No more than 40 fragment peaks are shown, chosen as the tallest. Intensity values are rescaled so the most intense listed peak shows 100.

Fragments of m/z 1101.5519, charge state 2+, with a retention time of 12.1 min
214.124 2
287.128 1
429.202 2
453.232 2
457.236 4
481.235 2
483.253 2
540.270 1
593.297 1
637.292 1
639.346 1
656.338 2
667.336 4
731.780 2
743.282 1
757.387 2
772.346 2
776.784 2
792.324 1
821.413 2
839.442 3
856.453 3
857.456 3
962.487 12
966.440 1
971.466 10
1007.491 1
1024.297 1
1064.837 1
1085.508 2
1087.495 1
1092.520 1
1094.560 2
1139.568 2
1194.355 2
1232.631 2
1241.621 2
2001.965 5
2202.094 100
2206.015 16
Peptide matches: {"VTGQAAQTVDPATPPTGQAYTK": 0.90}
Mods: none; Chemical formula: C95H152N26O34; Precursor error: -3.3 ppm; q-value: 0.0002; From protein: Outer membrane autotransporter barrel domain protein (Amuc_0687, B2UPY9); Species: Akkermansia muciniphila; Observed mass: 2201.089 Da
Peak labels: 457.236 -> b_5+, 481.235 -> PPTGQ internal, 593.297 -> y_5-NH3+, 656.338 -> b_7+, 667.336 -> y_6+, 757.387 -> b_8+, 839.442 -> b_9-NH3+, 856.453 -> b_9+, 962.487 -> y_9+, 971.466 -> b_10+, 1139.568 -> b_12+, 2001.965 -> y_20+, 2202.094 -> precursor+

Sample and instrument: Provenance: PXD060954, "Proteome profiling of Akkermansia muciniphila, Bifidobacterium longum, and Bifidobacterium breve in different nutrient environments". Organism of origin: Akkermansia muciniphila ATCC BAA-835. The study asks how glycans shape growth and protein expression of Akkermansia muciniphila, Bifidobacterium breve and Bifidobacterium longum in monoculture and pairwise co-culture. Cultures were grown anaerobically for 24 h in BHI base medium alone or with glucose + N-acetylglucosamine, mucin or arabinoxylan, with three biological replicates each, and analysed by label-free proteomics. Sample conditions: strain: ATCC BAA-835; treatment: monoculture; medium: BHI base medium; material: cell pellet; time: 24 h. Enzyme: trypsin. The instrument used was timsTOF Pro.